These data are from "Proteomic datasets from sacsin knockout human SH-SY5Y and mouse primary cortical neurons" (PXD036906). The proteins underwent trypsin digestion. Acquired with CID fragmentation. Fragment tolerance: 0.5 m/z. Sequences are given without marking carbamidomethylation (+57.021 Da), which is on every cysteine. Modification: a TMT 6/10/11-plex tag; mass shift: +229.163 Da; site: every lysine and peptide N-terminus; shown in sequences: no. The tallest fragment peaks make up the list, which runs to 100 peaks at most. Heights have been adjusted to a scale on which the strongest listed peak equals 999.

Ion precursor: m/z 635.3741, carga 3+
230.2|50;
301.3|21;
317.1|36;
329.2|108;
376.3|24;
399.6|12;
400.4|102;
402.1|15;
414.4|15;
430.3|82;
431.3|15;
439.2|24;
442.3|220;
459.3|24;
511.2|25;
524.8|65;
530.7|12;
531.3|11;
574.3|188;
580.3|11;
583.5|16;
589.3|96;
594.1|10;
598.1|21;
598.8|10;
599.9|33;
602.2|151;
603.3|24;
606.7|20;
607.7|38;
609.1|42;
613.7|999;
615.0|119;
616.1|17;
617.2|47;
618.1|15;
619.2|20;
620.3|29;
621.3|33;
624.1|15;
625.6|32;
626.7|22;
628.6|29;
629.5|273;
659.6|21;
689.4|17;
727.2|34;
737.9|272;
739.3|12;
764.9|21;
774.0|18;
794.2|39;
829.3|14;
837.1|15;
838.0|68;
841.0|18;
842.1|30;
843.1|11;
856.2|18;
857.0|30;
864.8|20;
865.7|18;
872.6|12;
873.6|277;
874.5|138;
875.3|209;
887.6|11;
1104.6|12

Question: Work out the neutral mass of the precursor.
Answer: From (m/z − 1.00728) × 3 we get 1903.100 Da.

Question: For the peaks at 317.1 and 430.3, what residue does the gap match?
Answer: The distance between the peaks is 113.2, which fits the residue mass of leucine or isoleucine (L/I), 113.1.

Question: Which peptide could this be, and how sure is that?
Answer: SLPAEEGNSGKK
Certainty: 0.99

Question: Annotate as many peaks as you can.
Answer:
* 317.1 = b1
* 376.3 = y1
* 430.3 = b2
* 431.3 = b2 13C
* 439.2 = y4++
* 524.8 = y6++
* 589.3 = y7++
* 629.5 = p-H2O+++
* 727.2 = b5
* 737.9 = y10++
* 764.9 = b11++
* 794.2 = y11++

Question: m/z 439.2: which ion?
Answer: m/z 439.2 = y4++; the last 4 residues (SGKK), charge 2+.

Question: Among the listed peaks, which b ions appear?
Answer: b1, b2, b5 and b11.

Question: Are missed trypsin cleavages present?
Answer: 1, C-terminal to K11.